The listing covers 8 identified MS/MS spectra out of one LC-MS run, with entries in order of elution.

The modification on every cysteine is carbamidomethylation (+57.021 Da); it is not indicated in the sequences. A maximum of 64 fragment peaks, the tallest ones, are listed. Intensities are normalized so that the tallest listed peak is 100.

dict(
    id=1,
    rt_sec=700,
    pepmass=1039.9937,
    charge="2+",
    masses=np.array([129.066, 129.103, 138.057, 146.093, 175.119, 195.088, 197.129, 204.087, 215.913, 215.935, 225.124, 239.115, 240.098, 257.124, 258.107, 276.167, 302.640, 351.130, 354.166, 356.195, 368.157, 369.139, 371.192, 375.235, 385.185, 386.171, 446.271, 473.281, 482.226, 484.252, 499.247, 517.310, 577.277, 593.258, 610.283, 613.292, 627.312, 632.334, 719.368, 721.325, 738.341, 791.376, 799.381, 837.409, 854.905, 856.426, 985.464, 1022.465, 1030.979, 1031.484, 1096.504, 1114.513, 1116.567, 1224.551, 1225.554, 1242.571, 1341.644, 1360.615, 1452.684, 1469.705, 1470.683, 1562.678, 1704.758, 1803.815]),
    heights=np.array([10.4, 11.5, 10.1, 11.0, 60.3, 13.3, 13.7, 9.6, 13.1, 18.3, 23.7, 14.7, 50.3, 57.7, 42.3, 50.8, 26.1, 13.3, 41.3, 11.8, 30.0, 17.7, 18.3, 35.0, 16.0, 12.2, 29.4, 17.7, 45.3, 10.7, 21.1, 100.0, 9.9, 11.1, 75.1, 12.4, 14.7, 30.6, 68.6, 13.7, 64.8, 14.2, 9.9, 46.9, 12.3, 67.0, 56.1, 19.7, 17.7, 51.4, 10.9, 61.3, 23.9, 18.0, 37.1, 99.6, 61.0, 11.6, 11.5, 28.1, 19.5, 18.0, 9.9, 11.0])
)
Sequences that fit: {"[Gln->pyro-Glu]-QIEQQQVQEEHSDAAVTR": 0.99}
Source protein: Uncharacterized protein (LOC100845393, I1ICZ4)
Peak annotations: y1 = 175.12; a2 = 197.13; b2 = 225.12; EQ-H2O internal = 240.10; QQ internal = 257.12; EQ internal = 258.11; y2 = 276.17; b3 = 354.17; QQV internal = 356.20; IEQ internal = 371.19; y3 = 375.24; QQQ internal = 385.19; y4 = 446.27; b4 = 482.23; QQQV internal = 484.25; y5 = 517.31; b5-NH3 = 593.26; b5 = 610.28; y6 = 632.33; y7 = 719.37; b6 = 738.34; y14++ = 799.38; b7 = 837.41; y15-NH3++ = 854.91; y8 = 856.43; y9 = 985.46; prec-H2O++ = 1030.98; prec-NH3++ = 1031.48; y10-H2O = 1096.50; y10 = 1114.51; y11-H2O = 1224.55; y11-NH3 = 1225.55; y11 = 1242.57; y12 = 1341.64; b11 = 1360.62; y13-NH3 = 1452.68; y13 = 1469.71; b13 = 1562.68; b15 = 1704.76; b16 = 1803.82

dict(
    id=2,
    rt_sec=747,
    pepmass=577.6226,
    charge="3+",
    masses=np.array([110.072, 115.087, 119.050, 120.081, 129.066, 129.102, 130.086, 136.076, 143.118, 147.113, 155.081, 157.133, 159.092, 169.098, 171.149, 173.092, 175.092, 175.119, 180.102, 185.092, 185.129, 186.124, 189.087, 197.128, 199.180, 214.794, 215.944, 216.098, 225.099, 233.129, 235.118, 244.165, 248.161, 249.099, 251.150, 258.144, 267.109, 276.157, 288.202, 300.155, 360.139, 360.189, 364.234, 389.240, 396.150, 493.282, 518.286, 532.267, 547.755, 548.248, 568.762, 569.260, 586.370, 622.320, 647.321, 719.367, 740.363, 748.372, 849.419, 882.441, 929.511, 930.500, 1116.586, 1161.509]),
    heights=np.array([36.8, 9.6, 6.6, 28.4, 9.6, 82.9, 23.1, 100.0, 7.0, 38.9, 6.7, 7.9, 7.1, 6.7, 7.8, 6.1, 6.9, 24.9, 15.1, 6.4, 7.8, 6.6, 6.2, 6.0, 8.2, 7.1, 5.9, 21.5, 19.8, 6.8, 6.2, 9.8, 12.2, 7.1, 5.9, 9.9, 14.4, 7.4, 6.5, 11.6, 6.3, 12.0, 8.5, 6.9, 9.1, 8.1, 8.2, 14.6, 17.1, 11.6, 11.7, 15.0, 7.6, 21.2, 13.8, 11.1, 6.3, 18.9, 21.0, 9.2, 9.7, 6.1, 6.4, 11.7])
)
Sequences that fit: {"LLHEEPYTTEEIEK": 0.99}
Source protein: Galactokinase (LOC100824538, I1GL87)
Peak annotations: imm(H) = 110.07; y1-H2O = 129.10; y1-NH3 = 130.09; imm(Y) = 136.08; y1 = 147.11; a2 = 199.18; HE-H2O internal = 249.10; LH internal = 251.15; y2-H2O = 258.14; HE internal = 267.11; y2 = 276.16; TEE internal = 360.14; b6++ = 360.19; b3 = 364.23; y3 = 389.24; HEE internal = 396.15; b4 = 493.28; y4 = 518.29; b5 = 622.32; y5 = 647.32; b6 = 719.37; y6 = 748.37; y7 = 849.42; b7 = 882.44

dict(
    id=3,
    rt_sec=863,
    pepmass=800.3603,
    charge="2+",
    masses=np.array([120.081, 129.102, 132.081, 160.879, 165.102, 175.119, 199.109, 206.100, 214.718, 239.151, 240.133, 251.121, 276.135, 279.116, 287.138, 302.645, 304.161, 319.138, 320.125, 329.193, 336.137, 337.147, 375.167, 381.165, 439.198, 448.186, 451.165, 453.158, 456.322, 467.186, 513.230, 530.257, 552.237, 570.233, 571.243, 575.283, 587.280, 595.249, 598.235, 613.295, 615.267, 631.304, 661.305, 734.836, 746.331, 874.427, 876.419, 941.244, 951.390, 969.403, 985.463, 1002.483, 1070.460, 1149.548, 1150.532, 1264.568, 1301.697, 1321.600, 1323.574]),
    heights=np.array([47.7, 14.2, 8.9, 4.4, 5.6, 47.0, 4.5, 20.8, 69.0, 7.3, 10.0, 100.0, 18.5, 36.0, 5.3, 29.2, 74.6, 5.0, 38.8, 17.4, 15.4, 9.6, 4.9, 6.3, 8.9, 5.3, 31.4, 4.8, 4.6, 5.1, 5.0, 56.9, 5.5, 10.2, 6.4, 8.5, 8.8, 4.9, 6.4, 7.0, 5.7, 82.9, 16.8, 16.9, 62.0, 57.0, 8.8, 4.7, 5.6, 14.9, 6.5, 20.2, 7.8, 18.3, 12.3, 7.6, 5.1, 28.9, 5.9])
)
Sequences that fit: {"MFGDFQKDTPEER": 0.99}
Source protein: transketolase (LOC100837200, I1H1V5)
Peak annotations: imm(F) = 120.08; y1 = 175.12; TP internal = 199.11; a2 = 251.12; FQ internal = 276.14; b2 = 279.12; y2-NH3 = 287.14; y2 = 304.16; FGD internal = 320.13; b3 = 336.14; b4 = 451.17; y4-NH3 = 513.23; y4 = 530.26; y9++ = 575.28; b5 = 598.24; y5-H2O = 613.30; y5 = 631.30; y11++ = 661.31; y12++ = 734.84; y6 = 746.33; y7 = 874.43; y8-NH3 = 985.46; y8 = 1002.48; b9 = 1070.46; y9 = 1149.55; y11 = 1321.60

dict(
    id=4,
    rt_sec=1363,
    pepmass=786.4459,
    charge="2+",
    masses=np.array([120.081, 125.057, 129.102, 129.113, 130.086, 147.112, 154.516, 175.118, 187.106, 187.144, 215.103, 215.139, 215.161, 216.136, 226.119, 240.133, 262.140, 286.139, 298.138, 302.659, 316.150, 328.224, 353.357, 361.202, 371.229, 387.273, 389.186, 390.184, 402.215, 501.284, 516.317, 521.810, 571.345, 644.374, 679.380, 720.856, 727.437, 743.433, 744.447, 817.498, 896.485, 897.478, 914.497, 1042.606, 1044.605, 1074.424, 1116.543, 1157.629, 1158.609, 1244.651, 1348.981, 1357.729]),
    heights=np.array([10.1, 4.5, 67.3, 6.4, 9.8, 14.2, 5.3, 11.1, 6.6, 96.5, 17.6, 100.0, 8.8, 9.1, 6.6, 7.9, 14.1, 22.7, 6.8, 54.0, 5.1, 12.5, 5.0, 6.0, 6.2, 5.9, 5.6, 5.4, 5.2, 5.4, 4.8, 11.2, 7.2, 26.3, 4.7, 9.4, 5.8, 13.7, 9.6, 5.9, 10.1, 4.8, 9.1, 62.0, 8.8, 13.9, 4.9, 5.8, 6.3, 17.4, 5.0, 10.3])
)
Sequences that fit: {"TLLSDPAFRPLVDK": 0.99}
Source protein: L-ascorbate peroxidase (LOC100838967, I1GQU0)
Peak annotations: imm(F) = 120.08; y1-H2O = 129.10; imm(R) = 129.11; y1-NH3 = 130.09; y1 = 147.11; a2 = 187.14; b2 = 215.14; y2 = 262.14; LSD-H2O internal = 298.14; LSD internal = 316.15; b3 = 328.22; y3 = 361.20; b9++ = 501.28; y9++ = 521.81; y5 = 571.35; y12++ = 679.38; y6 = 727.44; y9 = 1042.61; y10 = 1157.63; y11 = 1244.65; y12 = 1357.73
Probable second peptide in the scan: VDAIKDTLENEEQKVGAEIVR (3+, m/z 786.09): y1 = 175.12; b2 = 215.10; b3 = 286.14; y3 = 387.27; y4 = 516.32; y6 = 644.37

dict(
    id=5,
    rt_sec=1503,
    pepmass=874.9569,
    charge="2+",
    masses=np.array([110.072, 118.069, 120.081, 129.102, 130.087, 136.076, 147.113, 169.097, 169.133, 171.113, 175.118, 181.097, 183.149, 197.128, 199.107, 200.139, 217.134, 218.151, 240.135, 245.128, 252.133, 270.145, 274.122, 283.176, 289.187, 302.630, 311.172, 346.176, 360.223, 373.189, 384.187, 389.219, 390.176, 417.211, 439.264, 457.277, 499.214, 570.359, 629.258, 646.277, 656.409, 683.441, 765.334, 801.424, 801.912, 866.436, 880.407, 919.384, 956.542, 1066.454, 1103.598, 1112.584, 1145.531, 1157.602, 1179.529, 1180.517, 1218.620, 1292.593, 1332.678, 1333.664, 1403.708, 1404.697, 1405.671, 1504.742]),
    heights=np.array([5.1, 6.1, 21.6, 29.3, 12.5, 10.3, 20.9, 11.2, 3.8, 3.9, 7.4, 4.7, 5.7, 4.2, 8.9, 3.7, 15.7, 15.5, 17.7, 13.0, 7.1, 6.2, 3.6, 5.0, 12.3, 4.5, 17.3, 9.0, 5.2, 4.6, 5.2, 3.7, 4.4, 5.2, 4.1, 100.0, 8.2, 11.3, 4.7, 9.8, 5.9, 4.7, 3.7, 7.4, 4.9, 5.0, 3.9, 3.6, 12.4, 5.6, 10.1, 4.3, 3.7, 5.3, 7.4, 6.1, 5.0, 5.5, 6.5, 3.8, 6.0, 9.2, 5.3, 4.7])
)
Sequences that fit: {"FPTANDFGSEIIPAAAK": 0.90}
Source protein: Glucose-1-phosphate adenylyltransferase (LOC100839765, I1GNL6)
Peak annotations: imm(F) = 120.08; y1-H2O = 129.10; y1-NH3 = 130.09; y1 = 147.11; PA internal = 169.10; PT-CO internal = 171.11; PT-H2O internal = 181.10; PT internal = 199.11; y2-H2O = 200.14; a2 = 217.13; y2 = 218.15; PAA internal = 240.14; b2 = 245.13; PTA-H2O internal = 252.13; PTA internal = 270.15; y3 = 289.19; PAAA internal = 311.17; b3 = 346.18; y4 = 360.22; PTAN internal = 384.19; a4 = 389.22; b4 = 417.21; y5 = 457.28; PTAND internal = 499.21; y6 = 570.36; b6-NH3 = 629.26; b6 = 646.28; y7 = 683.44; y16++ = 801.42; prec-NH3++ = 866.44; b9-H2O = 919.38; y10 = 956.54; b10 = 1066.45; y11 = 1103.60; b11 = 1179.53; y12 = 1218.62; b12 = 1292.59; y13 = 1332.68; y14 = 1403.71; y15 = 1504.74

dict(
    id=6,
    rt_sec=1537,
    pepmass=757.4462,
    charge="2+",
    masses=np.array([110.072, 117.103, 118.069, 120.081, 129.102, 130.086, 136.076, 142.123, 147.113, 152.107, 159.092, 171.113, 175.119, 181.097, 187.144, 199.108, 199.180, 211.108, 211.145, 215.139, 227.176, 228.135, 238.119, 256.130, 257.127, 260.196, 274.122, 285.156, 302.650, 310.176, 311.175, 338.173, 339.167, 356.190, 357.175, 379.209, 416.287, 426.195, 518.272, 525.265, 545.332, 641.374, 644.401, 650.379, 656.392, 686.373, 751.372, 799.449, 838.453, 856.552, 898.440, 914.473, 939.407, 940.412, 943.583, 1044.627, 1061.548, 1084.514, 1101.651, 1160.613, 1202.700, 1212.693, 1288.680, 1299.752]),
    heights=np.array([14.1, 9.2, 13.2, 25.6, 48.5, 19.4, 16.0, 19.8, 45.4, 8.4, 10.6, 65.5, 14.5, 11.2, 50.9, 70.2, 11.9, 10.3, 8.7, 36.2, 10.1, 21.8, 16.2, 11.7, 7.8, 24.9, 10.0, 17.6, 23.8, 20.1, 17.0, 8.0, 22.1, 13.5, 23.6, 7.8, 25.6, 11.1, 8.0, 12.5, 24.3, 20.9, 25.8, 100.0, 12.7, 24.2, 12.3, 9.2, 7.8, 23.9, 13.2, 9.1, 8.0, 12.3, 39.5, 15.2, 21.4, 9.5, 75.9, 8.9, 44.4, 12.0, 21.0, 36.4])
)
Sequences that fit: {"LTPTGTSVLVEGVLK": 0.99}
Source protein: asparagine--tRNA ligase (LOC100827886, I1HLV4)
Peak annotations: y1-H2O = 129.10; y1-NH3 = 130.09; y1 = 147.11; TP-CO internal = 171.11; TP-H2O internal = 181.10; a2 = 187.14; TP internal = 199.11; b2 = 215.14; PTG-H2O internal = 238.12; PTG internal = 256.13; y2 = 260.20; TPTG internal = 357.18; y4 = 416.29; y5 = 545.33; y13-H2O++ = 641.37; y6 = 644.40; y13++ = 650.38; y8 = 856.55; y9 = 943.58; y10 = 1044.63; y11 = 1101.65; y12 = 1202.70; y13 = 1299.75

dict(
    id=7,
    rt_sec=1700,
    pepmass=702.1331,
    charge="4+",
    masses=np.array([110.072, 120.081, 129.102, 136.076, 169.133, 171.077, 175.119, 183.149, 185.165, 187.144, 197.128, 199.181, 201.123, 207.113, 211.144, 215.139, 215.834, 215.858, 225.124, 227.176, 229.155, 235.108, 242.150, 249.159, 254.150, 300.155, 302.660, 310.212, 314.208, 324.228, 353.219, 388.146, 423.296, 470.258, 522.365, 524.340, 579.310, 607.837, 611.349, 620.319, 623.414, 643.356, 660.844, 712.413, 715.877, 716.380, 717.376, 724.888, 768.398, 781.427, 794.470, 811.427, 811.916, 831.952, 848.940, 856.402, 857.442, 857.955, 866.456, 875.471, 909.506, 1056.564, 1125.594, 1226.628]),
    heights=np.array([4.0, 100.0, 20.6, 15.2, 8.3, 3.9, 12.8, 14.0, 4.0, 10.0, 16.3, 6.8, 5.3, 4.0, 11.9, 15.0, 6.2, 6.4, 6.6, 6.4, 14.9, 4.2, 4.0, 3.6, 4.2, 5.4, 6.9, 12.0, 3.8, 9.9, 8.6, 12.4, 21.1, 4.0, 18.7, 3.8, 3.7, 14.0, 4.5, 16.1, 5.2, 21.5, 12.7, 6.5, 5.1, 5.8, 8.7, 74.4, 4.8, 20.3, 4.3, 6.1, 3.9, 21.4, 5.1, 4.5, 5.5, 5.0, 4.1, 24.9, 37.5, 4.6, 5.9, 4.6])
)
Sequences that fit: {"VPIIVTGNDFSTLYAPLIRDGRMEK": 0.98}
Peak annotations: imm(F) = 120.08; y1-H2O = 129.10; imm(Y) = 136.08; a2 = 169.13; PI-CO internal = 183.15; TL-CO internal = 187.14; b2 = 197.13; II-CO internal = 199.18; VT internal = 201.12; FS-CO internal = 207.11; PI internal = 211.14; TL internal = 215.14; II internal = 227.18; FS internal = 235.11; b3 = 310.21; IVT internal = 314.21; PII internal = 324.23; TGND internal = 388.15; b4 = 423.30; b5 = 522.37; y10++ = 607.84; y5 = 620.32; b6 = 623.41; y11++ = 643.36; y12-H2O++ = 715.88; y12-NH3++ = 716.38; y12++ = 724.89; y13++ = 781.43; b8 = 794.47; y14++ = 831.95; y15-H2O++ = 866.46; y15++ = 875.47; b9 = 909.51; b10 = 1056.56; b11-H2O = 1125.59

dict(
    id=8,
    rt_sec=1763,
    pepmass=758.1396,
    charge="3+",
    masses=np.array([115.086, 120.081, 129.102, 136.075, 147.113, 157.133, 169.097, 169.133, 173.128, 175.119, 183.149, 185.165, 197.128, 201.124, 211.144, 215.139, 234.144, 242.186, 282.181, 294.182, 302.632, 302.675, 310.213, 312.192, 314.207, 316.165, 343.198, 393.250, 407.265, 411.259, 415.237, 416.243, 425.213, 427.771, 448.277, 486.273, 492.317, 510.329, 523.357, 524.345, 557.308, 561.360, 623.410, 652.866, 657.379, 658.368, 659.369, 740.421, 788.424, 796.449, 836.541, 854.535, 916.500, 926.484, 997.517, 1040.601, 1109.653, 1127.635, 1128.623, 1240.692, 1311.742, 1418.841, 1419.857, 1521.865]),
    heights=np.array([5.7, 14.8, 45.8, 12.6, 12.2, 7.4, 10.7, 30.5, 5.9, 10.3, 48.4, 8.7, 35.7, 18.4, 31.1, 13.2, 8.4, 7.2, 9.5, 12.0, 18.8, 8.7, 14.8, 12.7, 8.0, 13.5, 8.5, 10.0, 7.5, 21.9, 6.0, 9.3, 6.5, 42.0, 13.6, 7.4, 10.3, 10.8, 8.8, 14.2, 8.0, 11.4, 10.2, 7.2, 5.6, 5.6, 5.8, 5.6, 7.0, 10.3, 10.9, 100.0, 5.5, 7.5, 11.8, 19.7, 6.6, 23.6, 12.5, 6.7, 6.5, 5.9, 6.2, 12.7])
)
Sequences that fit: {"VPITVIKPIALSGEPPVLTLSK": 0.99}
Source protein: Tripeptidyl-peptidase 2 (LOC100840642, I1ICD4)
Peak annotations: y1-H2O = 129.10; y1 = 147.11; a2 = 169.13; TV-CO internal = 173.13; PI-CO internal = 183.15; b2 = 197.13; TV internal = 201.12; PI internal = 211.14; IT internal = 215.14; y2 = 234.14; IK internal = 242.19; PIA internal = 282.18; PPV internal = 294.18; b3 = 310.21; PIT internal = 312.19; ITV internal = 314.21; b4-H2O = 393.25; PPVL internal = 407.27; b4 = 411.26; y8++ = 427.77; y4 = 448.28; b5-H2O = 492.32; b5 = 510.33; PITVI internal = 524.35; y5 = 561.36; b6 = 623.41; y8 = 854.54; y10 = 1040.60; y11 = 1127.64; y13 = 1311.74; b14 = 1418.84; y15 = 1521.87

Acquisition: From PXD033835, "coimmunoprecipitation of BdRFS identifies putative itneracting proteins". The material is from Brachypodium distachyon. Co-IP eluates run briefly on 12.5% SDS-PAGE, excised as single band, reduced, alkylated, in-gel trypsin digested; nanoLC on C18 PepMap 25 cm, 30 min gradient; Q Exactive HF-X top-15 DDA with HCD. Conditions of this sample: material: leaf; health: healthy; extract: co-immunoprecipitation eluate, in-gel trypsin digest. Proteins were subjected to digestion with trypsin. The data were collected using HCD fragmentation.